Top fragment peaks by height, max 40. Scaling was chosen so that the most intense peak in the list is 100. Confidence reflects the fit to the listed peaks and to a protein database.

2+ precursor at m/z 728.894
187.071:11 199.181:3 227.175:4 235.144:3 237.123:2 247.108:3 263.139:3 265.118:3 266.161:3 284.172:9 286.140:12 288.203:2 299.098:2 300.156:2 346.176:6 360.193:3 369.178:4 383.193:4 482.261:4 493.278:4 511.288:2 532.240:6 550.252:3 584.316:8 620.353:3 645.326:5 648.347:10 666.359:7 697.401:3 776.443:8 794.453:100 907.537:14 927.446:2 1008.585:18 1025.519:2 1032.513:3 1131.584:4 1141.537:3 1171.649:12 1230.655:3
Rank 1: GEVYTIPLGGSVHK
Confidence in the match: 99%
Chemical formula: C66H105N17O20
Cleavages seen: 8 of 13
Protein: Proteasome subunit beta type-1 (PRE3, P38624)
Position in protein: 127-140
Measured neutral mass: 1455.773 Da
Residues whose order the peaks leave open: G1-E2, G9-V12, H13-K14
Peak assignments: [(187.07, "b2"), (235.14, "internal-VY-CO"), (237.12, "internal-YT-CO"), (247.11, "internal-YT-H2O"), (263.14, "internal-VY"), (265.12, "internal-YT"), (266.16, "y2-H2O"), (284.17, "y2"), (286.14, "b3"), (511.29, "internal-PLGGSV"), (532.24, "b5-H2O"), (550.25, "b5"), (584.32, "y6"), (645.33, "b6-H2O"), (697.40, "y7"), (776.44, "y8-H2O"), (794.45, "y8"), (907.54, "y9"), (1008.59, "y10"), (1171.65, "y11")]

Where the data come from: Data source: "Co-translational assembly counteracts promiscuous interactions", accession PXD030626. The biological source of the sample is Saccharomyces cerevisiae. Experimental condition: material: affinity pull-down eluate. Digestion protease: trypsin. What were the spectra measured on? Orbitrap Fusion Lumos. Note that fragments of known charge are reported as if singly charged.